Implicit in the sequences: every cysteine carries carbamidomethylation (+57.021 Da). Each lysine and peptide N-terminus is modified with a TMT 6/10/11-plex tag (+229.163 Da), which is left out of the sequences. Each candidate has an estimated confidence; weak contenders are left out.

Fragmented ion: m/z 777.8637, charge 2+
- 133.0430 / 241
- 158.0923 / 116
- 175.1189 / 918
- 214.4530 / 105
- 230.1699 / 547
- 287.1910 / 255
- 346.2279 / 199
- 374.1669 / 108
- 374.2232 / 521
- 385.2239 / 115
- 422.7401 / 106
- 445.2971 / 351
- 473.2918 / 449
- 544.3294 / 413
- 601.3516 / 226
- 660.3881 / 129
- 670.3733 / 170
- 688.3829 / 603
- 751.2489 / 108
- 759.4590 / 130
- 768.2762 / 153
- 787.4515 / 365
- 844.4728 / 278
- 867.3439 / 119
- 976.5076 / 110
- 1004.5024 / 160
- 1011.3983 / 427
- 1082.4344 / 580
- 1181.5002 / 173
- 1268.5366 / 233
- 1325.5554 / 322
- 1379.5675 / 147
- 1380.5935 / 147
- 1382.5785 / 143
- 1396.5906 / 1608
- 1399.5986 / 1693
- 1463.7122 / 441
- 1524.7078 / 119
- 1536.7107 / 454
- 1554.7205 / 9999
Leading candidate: GSVAGSVGCCSER, probability 0.99
PTMs: only the fixed ones | Elemental formula: C57[13C]4H104N19[15N]O23S2 | Calculated mass: 1553.7129 Da | Cleavages seen: 10 of 12 | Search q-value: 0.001 | Species: Homo sapiens | Measured neutral mass: 1553.713 Da | Order not fixed by the main ion series: C10-E12
Labelled peaks:
133.0430 → imm(C(cam))
158.0923 → y1-NH3
175.1189 → y1
230.1699 → cleaved tag
287.1910 → b1
346.2279 → a2
374.1669 → y3-NH3
374.2232 → b2
445.2971 → a3
473.2918 → b3
544.3294 → b4
601.3516 → b5
660.3881 → a6
670.3733 → b6-H2O
688.3829 → b6
751.2489 → y6-NH3
759.4590 → a7
768.2762 → y6
787.4515 → b7
844.4728 → b8
867.3439 → y7
976.5076 → a9
1004.5024 → b9
1011.3983 → y9
1082.4344 → y10
1181.5002 → y11
1268.5366 → y12
1554.7205 → prec

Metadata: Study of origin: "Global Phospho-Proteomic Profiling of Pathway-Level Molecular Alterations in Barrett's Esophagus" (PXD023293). In terms of species, the sample is from Homo sapiens. The sample: material: esophageal biopsy; multiplexed: Barrett's esophagus, paired adjacent normal and non-Barrett's control biopsies. Proteolysis: trypsin. The mass spectrometer was Q Exactive HF-X. Multiply charged fragments may be listed at their singly charged m/z, since the data were charge-deconvoluted.